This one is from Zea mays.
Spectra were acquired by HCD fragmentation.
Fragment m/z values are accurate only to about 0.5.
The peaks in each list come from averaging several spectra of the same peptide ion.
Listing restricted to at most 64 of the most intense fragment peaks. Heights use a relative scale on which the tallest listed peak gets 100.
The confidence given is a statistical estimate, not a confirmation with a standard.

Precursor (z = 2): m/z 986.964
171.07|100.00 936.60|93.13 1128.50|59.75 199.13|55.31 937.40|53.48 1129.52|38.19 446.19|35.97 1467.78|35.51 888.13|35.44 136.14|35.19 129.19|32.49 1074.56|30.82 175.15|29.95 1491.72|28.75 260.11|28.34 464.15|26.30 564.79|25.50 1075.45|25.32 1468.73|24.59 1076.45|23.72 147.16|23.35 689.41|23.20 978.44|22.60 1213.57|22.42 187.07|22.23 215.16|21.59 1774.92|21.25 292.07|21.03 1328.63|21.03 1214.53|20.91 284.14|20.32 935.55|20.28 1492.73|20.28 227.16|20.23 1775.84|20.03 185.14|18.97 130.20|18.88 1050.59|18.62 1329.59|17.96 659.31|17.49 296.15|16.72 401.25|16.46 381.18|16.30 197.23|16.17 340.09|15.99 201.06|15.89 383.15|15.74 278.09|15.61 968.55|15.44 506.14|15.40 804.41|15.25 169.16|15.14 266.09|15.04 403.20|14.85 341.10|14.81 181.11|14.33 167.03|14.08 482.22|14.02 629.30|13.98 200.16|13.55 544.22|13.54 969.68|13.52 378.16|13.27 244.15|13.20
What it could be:
1. TPPSVYDYDMDSGVSVLK 0.99
Modified residues: none
Chemical formula: C87H133N19O31S
Explained intensity: 50%
Cleavages seen: 14 of 17
Stretches of unproven order: S12-V14, S15-V16
What each peak is: a2 = 171.07, y17++ = 936.60, b2 = 199.13, y4 = 446.19, y16++ = 888.13, imm(Y) = 136.14, y1-H2O = 129.19, y13 = 1491.72, y2 = 260.11, b5-H2O = 464.15, y1 = 147.16, y7 = 689.41, y11 = 1213.57, y16 = 1774.92, y12 = 1328.63, y11 isotope = 1214.53, y9 = 935.55, y13 isotope = 1492.73, y16 isotope = 1775.84, y10 = 1050.59, y12 isotope = 1329.59, b3 = 296.15, b4 = 383.15, b3-H2O = 278.09, y8 = 804.41, b2-H2O = 181.11, b5 = 482.22